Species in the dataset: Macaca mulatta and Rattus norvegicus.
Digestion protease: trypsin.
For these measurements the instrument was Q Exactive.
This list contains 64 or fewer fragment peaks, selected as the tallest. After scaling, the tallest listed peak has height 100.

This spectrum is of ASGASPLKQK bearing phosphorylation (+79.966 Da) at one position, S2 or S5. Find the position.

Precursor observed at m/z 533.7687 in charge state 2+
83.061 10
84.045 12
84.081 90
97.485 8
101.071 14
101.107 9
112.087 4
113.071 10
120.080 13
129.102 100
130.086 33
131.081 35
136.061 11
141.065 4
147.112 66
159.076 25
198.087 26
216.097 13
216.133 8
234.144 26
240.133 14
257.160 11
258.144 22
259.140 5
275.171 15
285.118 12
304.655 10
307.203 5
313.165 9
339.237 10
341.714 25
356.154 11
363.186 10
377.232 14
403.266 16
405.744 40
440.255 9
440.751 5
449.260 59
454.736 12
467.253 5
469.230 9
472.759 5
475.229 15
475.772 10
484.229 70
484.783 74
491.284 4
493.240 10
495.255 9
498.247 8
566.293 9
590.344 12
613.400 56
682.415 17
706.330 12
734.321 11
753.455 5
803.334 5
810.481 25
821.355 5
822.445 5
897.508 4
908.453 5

Modified at S5: ASGAS(+79.97)PLKQK. A modification at S5 accounts for b2 at 159.076, b3 at 216.097 and y8++ at 454.736, whereas one at S2 does not.

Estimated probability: 99%
Fragment matches:
ion	m/z
imm Q-NH3	84.045
imm K-NH3	84.081
imm Q	101.071
imm K	101.107
y1-H2O	129.102
y1-NH3	130.086
a2	131.081
b2-H2O	141.065
y1	147.112
b2	159.076
b3-H2O	198.087
b3	216.097
y2-H2O	257.160
y2-NH3	258.144
y2	275.171
y5++	307.203
internal-PLK	339.237
y6-H3PO4++	341.714
b5-H3PO4	356.154
y7-H3PO4++	377.232
y3	403.266
y8-H3PO4++	405.744
y9-H3PO4++	449.260
y8++	454.736
p-H3PO4++	484.783
y9++	498.247
b7-H3PO4	566.293
y5	613.400
y6-H3PO4	682.415
y7-H3PO4	753.455
y8-H3PO4	810.481
b9-H3PO4	822.445
y9-H3PO4	897.508
y8	908.453